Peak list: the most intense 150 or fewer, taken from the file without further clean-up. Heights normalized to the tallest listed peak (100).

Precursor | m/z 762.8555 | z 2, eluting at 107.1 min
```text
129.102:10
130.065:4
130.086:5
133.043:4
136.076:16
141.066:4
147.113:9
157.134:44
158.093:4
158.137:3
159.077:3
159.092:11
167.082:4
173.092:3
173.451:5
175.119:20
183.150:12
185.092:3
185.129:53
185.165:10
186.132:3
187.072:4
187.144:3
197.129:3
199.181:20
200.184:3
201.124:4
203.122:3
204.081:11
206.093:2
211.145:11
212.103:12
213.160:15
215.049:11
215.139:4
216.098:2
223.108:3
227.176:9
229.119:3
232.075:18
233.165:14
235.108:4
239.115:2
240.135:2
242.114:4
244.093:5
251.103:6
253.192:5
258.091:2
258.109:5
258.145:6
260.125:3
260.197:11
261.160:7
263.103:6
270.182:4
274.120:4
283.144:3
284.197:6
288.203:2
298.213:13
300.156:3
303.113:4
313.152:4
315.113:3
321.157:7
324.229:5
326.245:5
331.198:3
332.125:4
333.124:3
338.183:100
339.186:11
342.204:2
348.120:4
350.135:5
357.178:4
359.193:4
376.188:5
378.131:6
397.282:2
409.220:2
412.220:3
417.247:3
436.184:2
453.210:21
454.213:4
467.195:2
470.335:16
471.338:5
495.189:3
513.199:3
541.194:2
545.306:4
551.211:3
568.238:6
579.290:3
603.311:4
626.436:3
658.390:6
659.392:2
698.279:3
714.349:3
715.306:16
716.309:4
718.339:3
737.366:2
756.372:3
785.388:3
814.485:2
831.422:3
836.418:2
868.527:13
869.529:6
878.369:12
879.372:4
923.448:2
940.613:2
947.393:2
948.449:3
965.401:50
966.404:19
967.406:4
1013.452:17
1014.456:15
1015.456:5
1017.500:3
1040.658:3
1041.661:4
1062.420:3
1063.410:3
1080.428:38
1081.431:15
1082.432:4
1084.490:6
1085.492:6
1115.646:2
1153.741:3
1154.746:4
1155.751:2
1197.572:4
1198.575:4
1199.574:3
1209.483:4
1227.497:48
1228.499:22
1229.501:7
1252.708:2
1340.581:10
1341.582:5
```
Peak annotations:
338.183  y2
185.129  b2
965.401  y7
1227.497  y9
157.134  a2
1080.428  y8
1228.499  y9 13C
453.210  y3
175.119  y1
199.181  internal-LI-CO
966.404  y7 13C
715.306  y5
136.076  imm(Y)
1081.431  y8 13C
233.165  internal-IF-CO
298.213  b3
878.369  y6
339.186  y2 13C
1340.581  y10
227.176  internal-LI
321.157  y2-NH3
261.160  internal-IF
1229.501  y9 13C2
568.238  y4
263.103  internal-FD
251.103  internal-SY
378.131  internal-FDD
1341.582  y10 13C
350.135  internal-FDS
376.188  internal-IFD
1082.432  y8 13C2
967.406  y7 13C2
158.093  y1-NH3
1209.483  y9-H2O
235.108  internal-FD-CO
879.372  y6 13C
332.125  internal-FDS-H2O
716.309  y5 13C
454.213  y3 13C
1062.420  y8-H2O
223.108  internal-SY-CO
513.199  internal-FDSY
698.279  y5-NH3
1063.410  y8-NH3
200.184  internal-LI-CO 13C
186.132  b2 13C
158.137  a2 13C
551.211  y4-NH3
541.194  internal-YFDD
436.184  y3-NH3
947.393  y7-H2O
Hits:
* ALIFDSYFDDYR	99%
Modifications: none
Formula: C72H97N15O22
Calculated mass: 1523.6933 Da
Precursor mass error: +2.1 ppm
Explained intensity: 58%
Bonds covered: 10 of 11
Protein match: Elongation factor 4 (lepA, Q8RFD1)
Taxon: Fusobacterium nucleatum
Precursor neutral mass: 1523.696 Da
Probable second peptide in the scan: AC(cam)ATTGVIVSAHTSLGTWPILK, 3+, precursor 761.74. Ions: y1 147.113, b2 232.075, y2 260.197, b3 303.113, y4 470.335, y7 814.485, y10 1115.646, y11 1252.708

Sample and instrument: The sample was obtained from Fusobacterium nucleatum subsp. nucleatum ATCC 23726. Conditions of this sample: strain: ATCC 23726; material: cells; genome: NZ_CP028109.1. Enzyme: trypsin. Acquired on Orbitrap Fusion with HCD.